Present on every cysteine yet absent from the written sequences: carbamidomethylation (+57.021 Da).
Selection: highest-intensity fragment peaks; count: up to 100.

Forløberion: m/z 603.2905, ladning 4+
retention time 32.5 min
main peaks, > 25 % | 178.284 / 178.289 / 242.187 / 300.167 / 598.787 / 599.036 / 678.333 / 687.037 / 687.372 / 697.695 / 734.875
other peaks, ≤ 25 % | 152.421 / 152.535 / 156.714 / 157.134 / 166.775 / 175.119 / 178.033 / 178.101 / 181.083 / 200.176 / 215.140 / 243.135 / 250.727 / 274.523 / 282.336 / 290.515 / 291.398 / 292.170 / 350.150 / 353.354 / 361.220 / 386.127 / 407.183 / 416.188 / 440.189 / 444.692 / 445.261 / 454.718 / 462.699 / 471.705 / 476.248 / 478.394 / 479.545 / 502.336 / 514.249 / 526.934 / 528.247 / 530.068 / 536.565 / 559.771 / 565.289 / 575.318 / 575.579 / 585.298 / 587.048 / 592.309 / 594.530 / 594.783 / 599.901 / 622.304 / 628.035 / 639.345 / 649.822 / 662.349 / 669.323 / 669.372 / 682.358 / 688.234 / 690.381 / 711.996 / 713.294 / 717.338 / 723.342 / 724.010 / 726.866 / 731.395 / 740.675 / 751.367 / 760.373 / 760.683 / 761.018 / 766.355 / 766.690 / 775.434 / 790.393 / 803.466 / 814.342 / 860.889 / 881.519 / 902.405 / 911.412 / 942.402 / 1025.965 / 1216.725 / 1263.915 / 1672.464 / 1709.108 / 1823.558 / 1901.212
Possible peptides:
1. LEEHGM(ox)TQLGENHDITLDVSR: 99%
Mods: oxidation on M6 | Formula: C99H160N30O38S | Theoretical neutral mass: 2409.1231 Da | Intensity explained: 36% | Bond coverage: 14 of 20 | Neutral mass: 2409.133 Da | Order not fixed by the main ion series: E3-M6, N12-D14, V19-S20
Peak assignments:
- 175.119: y1+
- 361.220: y3+
- 476.248: y4+
- 690.381: y6+
- 803.466: y7+
- 585.298: y10++
- 649.822: y11++
- 678.333: y12++
- 734.875: y13++
- 723.342: y19+++
- 766.355: y20+++
- 243.135: b2+
- 713.294: b6+
- 814.342: b7+
- 942.402: b8+
- 471.705: b8++
- 528.247: b9++
- 536.565: b14+++
- 860.889: b15++
- 911.412: b16++
- 669.323: y12-H2O++
- 790.393: y14-NH3++
- 462.699: b8-H2O++
- 902.405: b16-H2O++
- 215.140: a2+
- 598.787: precursor-H2O++++
- 599.036: precursor-NH3++++
- 766.690: y20+++ isotope

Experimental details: Material from Escherichia coli was analysed. Sample conditions: fraction: peptide SEC fraction 8. Proteolytic enzyme: trypsin. Measured on Orbitrap Fusion Lumos (HCD).